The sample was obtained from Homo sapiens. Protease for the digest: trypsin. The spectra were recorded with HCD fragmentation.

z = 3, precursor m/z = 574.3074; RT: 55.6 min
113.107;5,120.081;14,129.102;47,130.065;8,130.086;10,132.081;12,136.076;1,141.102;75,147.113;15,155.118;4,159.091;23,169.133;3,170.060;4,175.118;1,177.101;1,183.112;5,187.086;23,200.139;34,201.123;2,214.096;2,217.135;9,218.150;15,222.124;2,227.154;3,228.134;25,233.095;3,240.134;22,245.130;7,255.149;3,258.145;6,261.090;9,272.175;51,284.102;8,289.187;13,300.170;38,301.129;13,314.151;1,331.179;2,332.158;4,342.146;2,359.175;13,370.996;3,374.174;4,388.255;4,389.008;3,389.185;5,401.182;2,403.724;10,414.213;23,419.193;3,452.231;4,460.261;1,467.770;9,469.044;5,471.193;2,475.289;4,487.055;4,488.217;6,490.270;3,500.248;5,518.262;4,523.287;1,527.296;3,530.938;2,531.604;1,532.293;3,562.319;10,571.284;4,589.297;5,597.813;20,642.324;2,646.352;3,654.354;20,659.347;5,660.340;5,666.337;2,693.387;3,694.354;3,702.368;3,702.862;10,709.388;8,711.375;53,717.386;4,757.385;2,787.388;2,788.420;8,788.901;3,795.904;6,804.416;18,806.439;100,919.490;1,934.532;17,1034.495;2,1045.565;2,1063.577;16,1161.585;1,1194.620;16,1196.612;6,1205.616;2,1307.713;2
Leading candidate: LWNLMEKPFSSVAAK 99%
Error: -0.8 ppm; Protein match: Potassium voltage-gated channel subfamily V member 2 (KCNV2, Q8TDN2); Protein positions: 246-260; Neutral mass: 1719.900 Da; Residues whose order the peaks leave open: none
Assigned peaks: y1 = 147.113, y2 = 218.150, y3 = 289.187, y4 = 388.255, y5 = 475.289, y6 = 562.319, y7 = 709.388, y8 = 806.439, y8++ = 403.724, y9 = 934.532, y9++ = 467.770, y10 = 1063.577, y10++ = 532.293, y11 = 1194.620, y11++ = 597.813, y12 = 1307.713, y12++ = 654.354, y13++ = 711.375, y14++ = 804.416, b2 = 300.170, b3 = 414.213, b4 = 527.296, y1-H2O = 129.102, y1-NH3 = 130.086, y2-H2O = 200.139, y2-NH3 = 201.123, y10-H2O = 1045.565, y10-H2O++ = 523.287, y11-NH3++ = 589.297, y13-H2O++ = 702.368, y13-NH3++ = 702.862, y14-NH3++ = 795.904, a2 = 272.175, int(LM-CO) = 217.135, int(NL) = 228.134, int(ME-CO) = 233.095, int(EK-H2O) = 240.134, int(LM) = 245.130, int(EK) = 258.145, int(ME) = 261.090, int(WN) = 301.129, int(PFS-H2O) = 314.151, int(PFS) = 332.158, int(NLM) = 359.175, int(LME) = 374.174, int(MEK) = 389.185, int(PFSS) = 419.193, int(NLME) = 488.217, int(PFSSV) = 518.262, immonium F = 120.081, immonium W = 159.091